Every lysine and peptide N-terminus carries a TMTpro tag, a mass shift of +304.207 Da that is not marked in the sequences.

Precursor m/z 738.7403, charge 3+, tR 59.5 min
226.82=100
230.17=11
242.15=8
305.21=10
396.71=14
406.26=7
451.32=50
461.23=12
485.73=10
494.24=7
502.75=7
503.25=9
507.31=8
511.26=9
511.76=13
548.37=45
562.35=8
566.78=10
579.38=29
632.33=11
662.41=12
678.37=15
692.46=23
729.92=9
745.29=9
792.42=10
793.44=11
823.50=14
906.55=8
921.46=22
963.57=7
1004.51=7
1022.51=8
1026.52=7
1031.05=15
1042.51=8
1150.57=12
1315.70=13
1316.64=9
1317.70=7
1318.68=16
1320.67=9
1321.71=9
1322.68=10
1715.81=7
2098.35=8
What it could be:
1. TTGNNETQLQMIQK (0.99)
Mods: only the fixed ones | Precursor mass error: +0.9 ppm | Explained intensity: 33% | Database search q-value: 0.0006 | Protein match: Putative N-acetylneuraminic acid synthetase (neuB, Q6MMF1) | Protein positions: 58-71 | Protein's organism: Bdellovibrio bacteriovorus | Neutral mass: 2213.199 Da | Order not fixed by the main ion series: G3-N4, L9-Q10
Assignments: 451.32 [y(1)+] | 579.38 [y(2)+] | 692.46 [y(3)+] | 823.50 [y(4)+] | 406.26 [b(1)+] | 507.31 [b(2)+] | 678.37 [b(4)+] | 792.42 [b(5)+] | 921.46 [b(6)+] | 1022.51 [b(7)+] | 1150.57 [b(8)+] | 562.35 [y(2)-NH3+] | 305.21 [tag ion]

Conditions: The peptides result from digestion with trypsin. The spectra were recorded on Orbitrap Fusion Lumos.